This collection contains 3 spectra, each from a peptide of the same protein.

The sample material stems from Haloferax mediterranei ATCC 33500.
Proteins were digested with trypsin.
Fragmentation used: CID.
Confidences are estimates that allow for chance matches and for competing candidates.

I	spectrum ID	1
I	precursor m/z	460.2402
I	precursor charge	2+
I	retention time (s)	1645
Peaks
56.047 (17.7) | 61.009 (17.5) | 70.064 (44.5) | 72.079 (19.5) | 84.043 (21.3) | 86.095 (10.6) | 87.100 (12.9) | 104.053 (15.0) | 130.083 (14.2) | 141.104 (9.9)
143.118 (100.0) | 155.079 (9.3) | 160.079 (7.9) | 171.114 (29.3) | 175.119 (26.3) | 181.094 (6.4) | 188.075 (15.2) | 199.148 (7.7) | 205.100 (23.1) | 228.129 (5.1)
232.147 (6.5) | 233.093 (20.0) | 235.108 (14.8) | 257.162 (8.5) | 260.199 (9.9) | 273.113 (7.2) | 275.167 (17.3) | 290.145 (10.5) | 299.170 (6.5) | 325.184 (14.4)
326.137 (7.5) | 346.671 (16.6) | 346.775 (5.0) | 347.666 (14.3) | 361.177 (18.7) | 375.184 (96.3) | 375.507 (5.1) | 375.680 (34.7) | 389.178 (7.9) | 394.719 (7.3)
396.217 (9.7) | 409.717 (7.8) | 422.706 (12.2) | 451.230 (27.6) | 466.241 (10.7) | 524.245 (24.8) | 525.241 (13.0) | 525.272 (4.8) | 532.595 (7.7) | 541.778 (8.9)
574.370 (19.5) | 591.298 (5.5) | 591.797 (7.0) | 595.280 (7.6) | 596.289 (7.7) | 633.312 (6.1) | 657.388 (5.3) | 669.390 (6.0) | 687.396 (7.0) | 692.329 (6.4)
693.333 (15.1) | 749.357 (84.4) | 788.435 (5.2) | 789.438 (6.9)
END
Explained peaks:
y1	175.119
y2	290.145
y3	361.177
y4	524.245
y5	595.280
y6	692.329
y6++	346.671
y7	749.357
y7++	375.184
b2	171.114
b4	325.184
b5	396.217
a2	143.118
prec-H2O++	451.230
int. GP	155.079
int. AY	235.108
int. GPAY	389.178
imm P	70.064
imm L/I	86.095
Putative peptide: GIGPAYADR [very likely]

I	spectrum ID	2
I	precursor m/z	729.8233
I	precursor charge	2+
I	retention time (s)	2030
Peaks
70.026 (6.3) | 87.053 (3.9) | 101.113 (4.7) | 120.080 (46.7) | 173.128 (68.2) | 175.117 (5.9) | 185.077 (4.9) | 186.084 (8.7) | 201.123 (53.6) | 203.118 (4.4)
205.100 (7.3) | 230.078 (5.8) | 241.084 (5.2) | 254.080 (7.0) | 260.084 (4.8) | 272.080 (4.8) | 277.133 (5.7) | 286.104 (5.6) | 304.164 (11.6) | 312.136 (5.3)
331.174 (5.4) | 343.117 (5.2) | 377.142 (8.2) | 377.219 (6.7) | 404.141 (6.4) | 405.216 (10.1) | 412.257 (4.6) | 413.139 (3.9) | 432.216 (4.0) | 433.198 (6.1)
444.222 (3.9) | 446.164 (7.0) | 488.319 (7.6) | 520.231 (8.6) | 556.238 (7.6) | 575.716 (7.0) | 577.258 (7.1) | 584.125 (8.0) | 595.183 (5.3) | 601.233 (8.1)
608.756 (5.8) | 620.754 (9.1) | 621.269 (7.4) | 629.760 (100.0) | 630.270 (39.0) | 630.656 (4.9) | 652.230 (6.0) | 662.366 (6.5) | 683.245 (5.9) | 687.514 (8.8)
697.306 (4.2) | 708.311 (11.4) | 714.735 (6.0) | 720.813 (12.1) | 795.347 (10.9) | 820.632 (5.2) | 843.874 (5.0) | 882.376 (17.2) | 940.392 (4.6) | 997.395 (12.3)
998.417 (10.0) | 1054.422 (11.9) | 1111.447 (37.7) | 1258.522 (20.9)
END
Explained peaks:
y1	175.117
y2	304.164
y3	433.198
y4	520.231
y6	708.311
y7	795.347
y8	882.376
y9	997.395
y10	1054.422
y11	1111.447
y11++	556.238
y12	1258.522
y12++	629.760
b2	201.123
b4	405.216
b6	577.258
y12-H2O++	620.754
b5-H2O	444.222
a2	173.128
a4	377.219
prec-H2O++	720.813
int. GGD	230.078
int. FGGD	377.142
imm F	120.080
Putative peptide: SIFGGDSSSTSEER [near certain]

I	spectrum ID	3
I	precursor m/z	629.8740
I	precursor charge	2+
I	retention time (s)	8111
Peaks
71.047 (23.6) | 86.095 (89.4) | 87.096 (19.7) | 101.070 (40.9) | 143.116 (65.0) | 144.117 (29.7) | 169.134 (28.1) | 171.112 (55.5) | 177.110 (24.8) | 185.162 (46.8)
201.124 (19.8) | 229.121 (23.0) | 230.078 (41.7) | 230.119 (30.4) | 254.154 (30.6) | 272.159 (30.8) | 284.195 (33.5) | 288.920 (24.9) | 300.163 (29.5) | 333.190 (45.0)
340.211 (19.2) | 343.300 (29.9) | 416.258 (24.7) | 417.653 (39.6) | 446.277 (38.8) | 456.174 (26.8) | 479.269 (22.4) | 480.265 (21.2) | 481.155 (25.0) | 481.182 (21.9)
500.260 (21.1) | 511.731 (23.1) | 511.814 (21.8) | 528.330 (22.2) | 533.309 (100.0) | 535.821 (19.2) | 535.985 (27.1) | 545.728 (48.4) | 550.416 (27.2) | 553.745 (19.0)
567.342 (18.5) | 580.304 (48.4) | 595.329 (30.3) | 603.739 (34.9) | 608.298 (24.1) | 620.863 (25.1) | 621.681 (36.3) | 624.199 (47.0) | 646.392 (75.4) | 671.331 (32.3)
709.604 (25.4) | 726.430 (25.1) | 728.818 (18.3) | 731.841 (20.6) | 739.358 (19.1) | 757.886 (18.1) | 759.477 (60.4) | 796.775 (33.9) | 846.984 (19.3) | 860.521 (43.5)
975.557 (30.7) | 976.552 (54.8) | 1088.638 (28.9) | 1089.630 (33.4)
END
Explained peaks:
y2	333.190
y3	446.277
y4	533.309
y5	646.392
y6	759.477
y7	860.521
y8	975.557
y9	1088.638
b2	171.112
b3	284.195
b7	726.430
y8-H2O++	479.269
y9-H2O++	535.821
a2	143.116
prec-H2O++	620.863
imm L/I	86.095
Putative peptide: GLLDTILSLWK [near certain]

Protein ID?
Helix-hairpin-helix domain-containing protein (HFX_0671, I3R2D4).

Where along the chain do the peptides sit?
GLLDTILSLWK (2-12), SIFGGDSSSTSEER (13-26), GIGPAYADR (206-214).

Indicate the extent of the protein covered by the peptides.
34 of 254 amino acid residues (13%).